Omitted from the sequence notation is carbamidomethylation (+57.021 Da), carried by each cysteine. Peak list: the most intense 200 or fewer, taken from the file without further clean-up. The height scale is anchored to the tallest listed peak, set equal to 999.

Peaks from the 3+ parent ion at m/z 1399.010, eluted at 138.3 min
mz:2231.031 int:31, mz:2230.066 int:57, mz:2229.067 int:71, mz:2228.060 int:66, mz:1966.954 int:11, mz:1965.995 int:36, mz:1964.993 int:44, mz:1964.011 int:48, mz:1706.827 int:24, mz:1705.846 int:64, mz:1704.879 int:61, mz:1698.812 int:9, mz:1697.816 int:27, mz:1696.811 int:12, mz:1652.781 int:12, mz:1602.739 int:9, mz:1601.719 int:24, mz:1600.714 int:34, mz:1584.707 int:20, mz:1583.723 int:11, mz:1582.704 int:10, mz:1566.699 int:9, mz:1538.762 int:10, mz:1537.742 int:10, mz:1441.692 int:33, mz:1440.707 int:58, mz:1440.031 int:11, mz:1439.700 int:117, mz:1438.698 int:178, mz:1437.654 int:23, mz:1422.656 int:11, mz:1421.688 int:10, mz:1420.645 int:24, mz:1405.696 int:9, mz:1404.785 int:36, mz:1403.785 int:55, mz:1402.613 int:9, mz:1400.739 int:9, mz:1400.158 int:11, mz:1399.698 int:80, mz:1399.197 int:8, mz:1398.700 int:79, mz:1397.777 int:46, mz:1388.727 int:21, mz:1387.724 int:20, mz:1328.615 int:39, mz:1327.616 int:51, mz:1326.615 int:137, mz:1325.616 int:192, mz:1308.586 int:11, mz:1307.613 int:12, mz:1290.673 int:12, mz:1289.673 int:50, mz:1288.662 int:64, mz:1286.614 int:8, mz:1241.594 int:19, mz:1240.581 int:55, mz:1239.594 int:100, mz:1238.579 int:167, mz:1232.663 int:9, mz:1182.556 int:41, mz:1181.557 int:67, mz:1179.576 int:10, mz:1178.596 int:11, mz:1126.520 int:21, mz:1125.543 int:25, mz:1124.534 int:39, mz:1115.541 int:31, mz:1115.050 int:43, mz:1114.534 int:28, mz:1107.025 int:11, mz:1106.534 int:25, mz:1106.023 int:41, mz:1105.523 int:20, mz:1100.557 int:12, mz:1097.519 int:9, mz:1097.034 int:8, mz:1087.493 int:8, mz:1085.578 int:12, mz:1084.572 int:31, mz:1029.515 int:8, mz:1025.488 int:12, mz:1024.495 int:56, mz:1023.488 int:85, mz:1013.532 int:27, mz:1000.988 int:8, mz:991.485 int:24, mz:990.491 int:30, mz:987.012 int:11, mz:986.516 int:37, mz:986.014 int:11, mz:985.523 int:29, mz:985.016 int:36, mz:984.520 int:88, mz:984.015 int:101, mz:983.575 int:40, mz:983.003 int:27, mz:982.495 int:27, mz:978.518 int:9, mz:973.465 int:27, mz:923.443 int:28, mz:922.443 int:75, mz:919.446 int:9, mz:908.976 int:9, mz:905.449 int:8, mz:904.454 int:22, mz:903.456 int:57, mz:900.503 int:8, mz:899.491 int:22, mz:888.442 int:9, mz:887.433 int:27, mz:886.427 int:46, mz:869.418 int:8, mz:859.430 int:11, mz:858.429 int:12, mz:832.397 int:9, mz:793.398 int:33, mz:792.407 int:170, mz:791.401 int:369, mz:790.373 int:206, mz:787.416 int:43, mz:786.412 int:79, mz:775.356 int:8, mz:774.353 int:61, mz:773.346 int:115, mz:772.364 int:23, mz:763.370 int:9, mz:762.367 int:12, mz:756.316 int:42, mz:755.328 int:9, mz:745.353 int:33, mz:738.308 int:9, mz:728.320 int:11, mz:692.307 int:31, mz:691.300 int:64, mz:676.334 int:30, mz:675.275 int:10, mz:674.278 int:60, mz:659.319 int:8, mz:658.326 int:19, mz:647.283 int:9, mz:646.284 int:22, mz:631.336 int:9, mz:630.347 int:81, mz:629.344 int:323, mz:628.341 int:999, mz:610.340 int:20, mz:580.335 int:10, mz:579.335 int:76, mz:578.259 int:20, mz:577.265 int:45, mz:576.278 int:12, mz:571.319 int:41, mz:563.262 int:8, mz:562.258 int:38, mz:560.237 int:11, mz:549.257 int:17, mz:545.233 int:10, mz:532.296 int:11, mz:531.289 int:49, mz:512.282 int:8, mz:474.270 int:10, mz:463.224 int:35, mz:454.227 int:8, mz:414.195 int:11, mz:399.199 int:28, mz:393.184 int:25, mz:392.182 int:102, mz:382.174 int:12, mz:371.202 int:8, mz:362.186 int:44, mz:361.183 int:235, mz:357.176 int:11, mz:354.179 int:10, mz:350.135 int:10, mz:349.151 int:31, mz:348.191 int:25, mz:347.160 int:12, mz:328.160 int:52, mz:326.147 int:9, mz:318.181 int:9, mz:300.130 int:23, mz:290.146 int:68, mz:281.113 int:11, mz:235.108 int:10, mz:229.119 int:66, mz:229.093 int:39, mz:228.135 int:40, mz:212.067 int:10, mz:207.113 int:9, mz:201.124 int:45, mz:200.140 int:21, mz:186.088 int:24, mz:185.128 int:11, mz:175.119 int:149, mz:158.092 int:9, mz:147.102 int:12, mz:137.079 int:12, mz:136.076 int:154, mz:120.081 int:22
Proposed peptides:
1. [Acetyl]-ETTFNSIMKCDVDIRKDLYANTVLSGGTTMYPGIADR (0.90)
Formula: C180H288N48O61S3
Theoretical neutral mass: 4194.0072 Da
Explained intensity: 51%
Precursor neutral mass: 4194.008 Da
Residues the ladder does not order: E1-V23
Peaks accounted for: y1+ (175.12), y2+ (290.15), y3+ (361.18), y4+ (474.27), y5+ (531.29), y6+ (628.34), y7+ (791.40), y8+ (922.44), y9+ (1023.49), y10+ (1124.53), y11+ (1181.56), y12+ (1238.58), y13+ (1325.62), y14+ (1438.70), y1-NH3+ (158.09), y13-H2O+ (1307.61), y13-NH3+ (1308.59), int. IA (185.13), int. AN (186.09), int. SI (201.12), int. YA-CO (207.11), int. DI (229.12), int. YA (235.11), int. LYA (348.19), int. FNS (349.15), int. GIAD (357.18), int. DLY (392.18), int. PGIAD (454.23), imm. F (120.08), imm. Y (136.08), imm. Y 13C (137.08), y3+ 13C (362.19), int. DLY 13C (393.18), y5+ 13C (532.30), y6+ 13C (629.34), y6+ 13C2 (630.35), y7+ 13C (792.41), y8+ 13C (923.44), y9+ 13C (1024.50), y10+ 13C (1125.54), y11+ 13C (1182.56), y13+ 13C (1326.62), y13+ 13C2 (1327.62), y13+ 13C3 (1328.62), y14+ 13C (1439.70), y14+ 13C2 (1440.71)

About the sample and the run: In terms of species, the sample is from Homo sapiens. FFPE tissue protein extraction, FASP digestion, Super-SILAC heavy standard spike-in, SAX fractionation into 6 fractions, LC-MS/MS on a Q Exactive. Spectra were acquired by HCD fragmentation.